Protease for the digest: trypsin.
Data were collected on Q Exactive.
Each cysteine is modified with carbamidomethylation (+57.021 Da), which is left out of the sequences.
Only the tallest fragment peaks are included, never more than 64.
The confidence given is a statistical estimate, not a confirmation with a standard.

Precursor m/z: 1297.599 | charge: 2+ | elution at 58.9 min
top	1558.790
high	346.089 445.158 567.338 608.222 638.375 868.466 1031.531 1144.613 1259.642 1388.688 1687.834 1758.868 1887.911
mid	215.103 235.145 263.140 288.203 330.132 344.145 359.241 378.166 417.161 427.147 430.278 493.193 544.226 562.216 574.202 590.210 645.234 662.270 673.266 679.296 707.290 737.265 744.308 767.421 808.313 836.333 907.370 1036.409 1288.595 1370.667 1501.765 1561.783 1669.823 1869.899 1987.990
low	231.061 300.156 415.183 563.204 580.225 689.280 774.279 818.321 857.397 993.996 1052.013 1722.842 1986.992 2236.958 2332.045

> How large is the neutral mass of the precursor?
Subtract 1.00728 from the m/z and multiply the result by 2: 2593.183 Da.

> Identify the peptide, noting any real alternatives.
YVDDDVEAEGLEDLYTEAHAAIR - near certain, 99%

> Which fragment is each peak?
1558.790 → y_14
1758.868 → y_16
1388.688 → y_12
1687.834 → y_15
1031.531 → y_9
1144.613 → y_10
1887.911 → y_17
1259.642 → y_11
868.466 → y_8
608.222 → b_5
638.375 → y_6
567.338 → y_5
445.158 → internal-VDDD
346.089 → internal-DDD
235.145 → a_2
430.278 → y_4
359.241 → y_3
767.421 → y_7
263.140 → b_2
1501.765 → y_13
590.210 → b_5-H2O
707.290 → b_6
1869.899 → y_17-H2O
1669.823 → y_15-H2O
493.193 → b_4
330.132 → internal-VDD
378.166 → b_3
836.333 → b_7
679.296 → a_6
907.370 → b_8
288.203 → y_2
1288.595 → parent-H2O 2+
1987.990 → y_18 iso1
1036.409 → b_9
1370.667 → y_12-H2O
344.145 → internal-DVE
215.103 → internal-VD
993.996 → y_18 2+
300.156 → internal-VEA
231.061 → internal-DD
689.280 → b_6-H2O
415.183 → internal-DVEA
580.225 → a_5
818.321 → b_7-H2O
2332.045 → y_21
1986.992 → y_18